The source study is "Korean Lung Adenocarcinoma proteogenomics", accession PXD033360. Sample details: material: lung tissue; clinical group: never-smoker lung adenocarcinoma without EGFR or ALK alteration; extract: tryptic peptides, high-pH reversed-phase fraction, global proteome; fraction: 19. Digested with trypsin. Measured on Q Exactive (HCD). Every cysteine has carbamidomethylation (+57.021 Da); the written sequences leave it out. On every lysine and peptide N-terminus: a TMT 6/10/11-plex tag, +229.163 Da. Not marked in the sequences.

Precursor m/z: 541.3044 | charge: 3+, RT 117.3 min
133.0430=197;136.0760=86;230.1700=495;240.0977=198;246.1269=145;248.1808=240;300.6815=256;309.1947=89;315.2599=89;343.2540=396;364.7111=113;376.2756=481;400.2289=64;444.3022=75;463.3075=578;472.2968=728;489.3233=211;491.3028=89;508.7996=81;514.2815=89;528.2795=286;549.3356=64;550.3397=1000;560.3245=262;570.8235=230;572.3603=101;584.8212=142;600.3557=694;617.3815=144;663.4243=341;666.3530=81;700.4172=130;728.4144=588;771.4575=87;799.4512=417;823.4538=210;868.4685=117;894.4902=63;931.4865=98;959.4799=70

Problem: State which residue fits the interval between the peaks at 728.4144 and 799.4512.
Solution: gap=71.0368; residue=alanine (A); residue mass=71.0371

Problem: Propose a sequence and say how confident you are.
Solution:
  LEQQACLSSK, high

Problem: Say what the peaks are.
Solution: imm C(cam) (133.0430) | intact tag (230.1700) | a1 (315.2599) | b1 (343.2540) | y1 (376.2756) | a2 (444.3022) | y2 (463.3075) | b2 (472.2968) | y3 (550.3397) | a3 (572.3603) | b3 (600.3557) | y4 (663.4243) | a4 (700.4172) | b4 (728.4144) | a5 (771.4575) | b5 (799.4512) | y5 (823.4538) | y6 (894.4902) | a6 (931.4865) | b6 (959.4799)

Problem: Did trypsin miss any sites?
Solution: No, none.

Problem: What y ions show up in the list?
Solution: y1, y2, y3, y4, y5 and y6.

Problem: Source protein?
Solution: Testican-2 (SPOCK2, Q92563), residues 161 to 170.